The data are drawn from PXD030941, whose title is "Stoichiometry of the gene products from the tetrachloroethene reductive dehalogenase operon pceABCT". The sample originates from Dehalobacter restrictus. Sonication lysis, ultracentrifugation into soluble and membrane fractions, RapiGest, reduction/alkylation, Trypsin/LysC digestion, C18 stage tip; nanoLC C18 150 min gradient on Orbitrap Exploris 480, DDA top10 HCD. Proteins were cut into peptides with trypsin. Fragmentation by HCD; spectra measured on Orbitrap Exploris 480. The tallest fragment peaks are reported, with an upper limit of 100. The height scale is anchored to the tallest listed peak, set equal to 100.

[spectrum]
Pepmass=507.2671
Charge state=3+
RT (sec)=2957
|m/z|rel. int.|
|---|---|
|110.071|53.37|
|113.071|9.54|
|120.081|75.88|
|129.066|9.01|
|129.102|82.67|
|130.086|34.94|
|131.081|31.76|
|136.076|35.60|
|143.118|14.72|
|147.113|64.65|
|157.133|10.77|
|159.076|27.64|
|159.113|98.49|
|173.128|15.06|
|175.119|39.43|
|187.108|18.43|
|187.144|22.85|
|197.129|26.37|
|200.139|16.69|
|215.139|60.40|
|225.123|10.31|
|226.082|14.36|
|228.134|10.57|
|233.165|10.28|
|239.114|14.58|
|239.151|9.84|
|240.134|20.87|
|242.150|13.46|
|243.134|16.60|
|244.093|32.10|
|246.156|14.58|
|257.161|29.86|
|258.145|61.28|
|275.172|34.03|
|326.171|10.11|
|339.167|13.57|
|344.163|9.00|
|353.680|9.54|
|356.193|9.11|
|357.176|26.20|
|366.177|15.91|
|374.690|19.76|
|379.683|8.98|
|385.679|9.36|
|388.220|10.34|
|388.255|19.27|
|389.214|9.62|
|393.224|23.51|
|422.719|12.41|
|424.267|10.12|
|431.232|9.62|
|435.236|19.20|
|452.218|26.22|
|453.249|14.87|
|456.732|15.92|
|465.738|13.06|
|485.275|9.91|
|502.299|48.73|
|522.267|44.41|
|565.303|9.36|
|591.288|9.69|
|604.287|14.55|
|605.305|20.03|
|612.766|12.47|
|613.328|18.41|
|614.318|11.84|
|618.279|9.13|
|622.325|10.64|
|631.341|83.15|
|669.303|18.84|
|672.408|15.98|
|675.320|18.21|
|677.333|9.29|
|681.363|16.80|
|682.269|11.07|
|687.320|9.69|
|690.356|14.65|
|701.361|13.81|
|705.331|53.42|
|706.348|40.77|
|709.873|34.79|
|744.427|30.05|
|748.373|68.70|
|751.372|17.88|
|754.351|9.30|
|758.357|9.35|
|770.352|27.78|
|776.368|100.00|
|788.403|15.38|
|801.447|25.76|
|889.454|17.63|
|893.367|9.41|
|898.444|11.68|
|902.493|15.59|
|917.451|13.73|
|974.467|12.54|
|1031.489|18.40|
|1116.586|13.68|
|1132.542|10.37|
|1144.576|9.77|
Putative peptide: TGFRENALENIQK
Probability: 0.99
Mods: none | Formula: C65H106N20O22 | Precursor mass error: +0.3 ppm | Matched intensity: 46% | Bond coverage: 10 of 12 | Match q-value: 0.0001 | Protein match: Alanine racemase (alr, A0A857DLP5) | Neutral mass: 1518.779 Da | Order taken from the database: F3-E5
Labelled peaks: 120.081 -> immonium F, 129.102 -> y(1)-H2O, 130.086 -> y(1)-NH3, 131.081 -> a(2), 147.113 -> y(1), 159.076 -> b(2), 257.161 -> y(2)-H2O, 258.145 -> y(2)-NH3, 275.172 -> y(2), 339.167 -> int. LEN-H2O, 344.163 -> b(6)-H2O^2+, 356.193 -> int. NIQ, 357.176 -> int. LEN, 379.683 -> b(7)-H2O^2+, 388.255 -> y(3), 485.275 -> y(4)-NH3, 502.299 -> y(4), 591.288 -> b(5), 613.328 -> y(5)-H2O, 614.318 -> y(5)-NH3, 631.341 -> y(5), 677.333 -> a(6), 681.363 -> y(11)^2+, 687.320 -> b(6)-H2O, 701.361 -> y(12)-NH3^2+, 705.331 -> b(6), 709.873 -> y(12)^2+, 744.427 -> y(6), 748.373 -> a(7), 758.357 -> b(7)-H2O, 776.368 -> b(7), 889.454 -> b(8), 1132.542 -> b(10)